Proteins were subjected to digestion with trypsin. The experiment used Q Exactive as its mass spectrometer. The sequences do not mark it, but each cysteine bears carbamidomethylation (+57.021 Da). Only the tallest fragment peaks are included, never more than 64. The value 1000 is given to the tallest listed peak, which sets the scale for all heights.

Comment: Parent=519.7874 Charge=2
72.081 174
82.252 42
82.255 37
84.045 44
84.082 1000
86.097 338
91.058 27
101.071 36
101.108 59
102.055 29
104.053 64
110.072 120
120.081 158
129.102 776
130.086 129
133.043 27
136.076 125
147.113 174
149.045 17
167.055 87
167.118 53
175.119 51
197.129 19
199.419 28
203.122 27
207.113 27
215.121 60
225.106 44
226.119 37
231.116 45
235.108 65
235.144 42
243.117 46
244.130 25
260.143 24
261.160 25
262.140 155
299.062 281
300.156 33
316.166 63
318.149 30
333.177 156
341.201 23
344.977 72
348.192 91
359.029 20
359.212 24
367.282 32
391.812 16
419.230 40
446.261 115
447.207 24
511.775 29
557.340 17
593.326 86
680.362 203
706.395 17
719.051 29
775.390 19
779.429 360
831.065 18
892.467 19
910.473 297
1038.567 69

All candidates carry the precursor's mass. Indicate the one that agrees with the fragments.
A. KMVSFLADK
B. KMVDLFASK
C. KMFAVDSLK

Choose A, KMVSFLADK. For the b and y ions, the match counts are 12 for A, 7 for B and 5 for C.

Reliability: firm
Annotation:
72.081 imm(V)
84.082 imm(K-17)
86.097 imm(L/I)
101.108 a1
104.053 imm(M)
120.081 imm(F)
129.102 y1-18
130.086 y1-17
147.113 y1
203.122 int MV-28
207.113 int SF-28
215.121 y4-17^2
231.116 int MV
235.108 int SF
243.117 b2-17
244.130 y2-18
260.143 b2
261.160 int FL
262.140 y2
300.156 int LAD
318.149 int MVS
333.177 y3
341.201 b3-18
348.192 int SFL
359.212 b3
419.230 int SFLA
446.261 y4
593.326 y5
680.362 y6
706.395 b6
779.429 y7
892.467 b8
910.473 y8
1038.567 precursor